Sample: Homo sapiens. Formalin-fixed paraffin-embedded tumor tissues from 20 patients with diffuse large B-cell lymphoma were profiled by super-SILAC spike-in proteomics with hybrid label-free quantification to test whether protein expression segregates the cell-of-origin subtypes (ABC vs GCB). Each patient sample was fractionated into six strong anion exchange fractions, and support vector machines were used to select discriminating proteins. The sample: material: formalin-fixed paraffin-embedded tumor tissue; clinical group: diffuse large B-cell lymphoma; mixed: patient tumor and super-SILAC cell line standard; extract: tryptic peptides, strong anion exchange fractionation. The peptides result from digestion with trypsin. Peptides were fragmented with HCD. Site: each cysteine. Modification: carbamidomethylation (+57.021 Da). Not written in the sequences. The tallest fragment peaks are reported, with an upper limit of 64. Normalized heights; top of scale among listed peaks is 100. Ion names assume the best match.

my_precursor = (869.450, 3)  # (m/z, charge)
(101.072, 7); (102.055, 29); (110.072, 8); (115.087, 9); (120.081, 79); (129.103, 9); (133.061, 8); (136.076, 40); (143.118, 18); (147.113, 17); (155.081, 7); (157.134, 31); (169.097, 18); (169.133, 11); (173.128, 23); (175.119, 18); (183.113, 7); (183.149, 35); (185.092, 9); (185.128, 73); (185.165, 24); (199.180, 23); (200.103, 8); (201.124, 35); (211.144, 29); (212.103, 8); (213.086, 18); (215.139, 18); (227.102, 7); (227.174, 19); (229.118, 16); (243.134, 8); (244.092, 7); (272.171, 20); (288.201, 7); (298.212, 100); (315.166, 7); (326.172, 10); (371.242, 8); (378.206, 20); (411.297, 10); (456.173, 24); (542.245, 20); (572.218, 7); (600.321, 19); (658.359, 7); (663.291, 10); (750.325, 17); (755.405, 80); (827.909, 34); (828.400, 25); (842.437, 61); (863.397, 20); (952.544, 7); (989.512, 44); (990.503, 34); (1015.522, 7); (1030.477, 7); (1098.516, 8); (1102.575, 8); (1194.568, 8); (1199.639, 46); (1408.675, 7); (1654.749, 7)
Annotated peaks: [(102.055, "immonium E"), (120.081, "immonium F"), (157.134, "a2+"), (169.097, "PA internal"), (173.128, "LS-CO internal"), (175.119, "y1+"), (183.113, "LS-H2O internal"), (183.149, "LP-CO internal"), (185.092, "SP internal"), (185.128, "b2+"), (199.180, "IL-CO internal"), (201.124, "LS internal"), (211.144, "LP internal"), (212.103, "PN internal"), (213.086, "PD internal"), (227.102, "EP internal"), (227.174, "IL internal"), (229.118, "DL internal"), (272.171, "y2+"), (298.212, "b3+"), (326.172, "LPD internal"), (371.242, "y3+"), (378.206, "y7++"), (411.297, "b4+"), (456.173, "EPNN(deam) internal"), (542.245, "PDLSE internal"), (600.321, "y11++"), (658.359, "y6+"), (755.405, "y7+"), (827.909, "y15++"), (842.437, "y8+"), (952.544, "b9+"), (989.512, "y9+"), (1098.516, "y20++"), (1102.575, "y10+"), (1199.639, "y11+")]
Top candidate: AILLPDLSEPNN(deam)EPLFSPASEVPR
Estimated probability: 50%
Not ruled out: AILLPDLSEPN(deam)NEPLFSPASEVPR - 50%
Protein: Protein ELYS (AHCTF1, Q8WYP5); Position in protein: 2104-2127; Organism: Homo sapiens; Measured neutral mass: 2605.328 Da